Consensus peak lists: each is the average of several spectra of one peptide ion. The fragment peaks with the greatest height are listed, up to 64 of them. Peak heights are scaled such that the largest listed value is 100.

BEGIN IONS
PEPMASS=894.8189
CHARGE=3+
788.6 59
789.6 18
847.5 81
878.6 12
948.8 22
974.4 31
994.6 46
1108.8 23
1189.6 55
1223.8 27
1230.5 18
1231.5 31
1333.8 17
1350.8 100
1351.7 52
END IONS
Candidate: [+304.2054]-MANIIFLDQPVGSGFSYSK[+304.2054] (prob. 60%)
Annotated peaks: 788.6 -> y4 or y12++, 847.5 -> b5, 994.6 -> b6, 1333.8 -> b9-NH3, 1350.8 -> b9, 1351.7 -> b9 iso1

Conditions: Taxonomy: Arabidopsis thaliana. Ions fragmented via CID. Low-resolution MS/MS; allow 0.5 m/z on fragment masses.